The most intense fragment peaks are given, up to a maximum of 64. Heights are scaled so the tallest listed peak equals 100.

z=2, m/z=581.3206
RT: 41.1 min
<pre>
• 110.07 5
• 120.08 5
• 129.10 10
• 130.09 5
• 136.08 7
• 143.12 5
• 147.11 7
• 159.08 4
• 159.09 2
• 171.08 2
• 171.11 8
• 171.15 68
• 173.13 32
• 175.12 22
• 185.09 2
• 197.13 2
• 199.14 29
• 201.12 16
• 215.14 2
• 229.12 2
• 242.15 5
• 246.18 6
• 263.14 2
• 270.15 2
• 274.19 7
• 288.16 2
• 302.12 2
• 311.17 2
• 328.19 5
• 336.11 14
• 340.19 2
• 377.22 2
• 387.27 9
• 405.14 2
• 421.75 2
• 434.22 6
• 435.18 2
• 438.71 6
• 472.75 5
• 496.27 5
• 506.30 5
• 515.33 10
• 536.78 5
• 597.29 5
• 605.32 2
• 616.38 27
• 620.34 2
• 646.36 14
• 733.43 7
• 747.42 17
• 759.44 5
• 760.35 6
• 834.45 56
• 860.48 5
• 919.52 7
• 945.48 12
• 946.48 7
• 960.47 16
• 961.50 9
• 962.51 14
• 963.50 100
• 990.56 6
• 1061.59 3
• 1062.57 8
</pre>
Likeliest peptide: VVQ[+0.9840]SMTQLVR (0.99)
Mods: deamidation on Q3
Molecular formula: C49H88N14O16S
Calculated mass: 1160.6223 Da
Mass error: +3.7 ppm
Matched intensity: 59%
From protein: (E3-independent) E2 ubiquitin-conjugating enzyme (UBE2O, Q9C0C9)
Location: 1108-1117
Neutral mass: 1160.627 Da
Annotation: y8 = 963.50; a2 = 171.15; y7 = 834.45; b2 = 199.14; y5 = 616.38; y1 = 175.12; y6 = 747.42; internal VQ[+0.9840]-28 = 201.12; y8-18 = 945.48; y4 = 515.33; y3 = 387.27; y9 = 1062.57; y2 = 274.19; y8-17 = 946.48; internal QL = 242.15; b3 = 328.19; internal VQ[+0.9840] = 229.12

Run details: Organism(s): Homo sapiens. Digestion of the proteins employed trypsin. Fragmentation = HCD.